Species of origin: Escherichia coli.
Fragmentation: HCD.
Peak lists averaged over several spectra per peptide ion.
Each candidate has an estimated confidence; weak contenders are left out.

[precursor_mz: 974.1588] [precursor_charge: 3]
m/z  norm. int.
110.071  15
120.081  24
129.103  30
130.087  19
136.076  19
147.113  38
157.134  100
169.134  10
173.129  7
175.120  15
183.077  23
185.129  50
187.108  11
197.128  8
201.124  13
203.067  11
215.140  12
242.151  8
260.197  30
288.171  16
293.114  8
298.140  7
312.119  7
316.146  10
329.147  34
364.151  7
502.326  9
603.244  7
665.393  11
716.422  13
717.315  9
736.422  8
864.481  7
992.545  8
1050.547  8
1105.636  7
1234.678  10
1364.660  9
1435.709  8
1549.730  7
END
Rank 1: GLPPEMM(+15.99)EMAKQKAQEIQQAYELIK [30%]; GLPPEM(+15.99)MEMAKQKAQEIQQAYELIK [30%]; GLPPEMMEM(+15.99)AKQKAQEIQQAYELIK [25%]
Species: Escherichia coli
Peak assignments for the leading candidate: y(1) = 147.113, internal AQE = 329.147, y(2) = 260.197, y(1)-H2O = 129.103, immonium Y = 136.076, y(1)-NH3 = 130.087, y(5) = 665.393, y(10) = 1234.678, y(4) = 502.326, y(8) = 992.545, y(6) = 736.422, internal AYE = 364.151, y(9) = 1105.636, y(7) = 864.481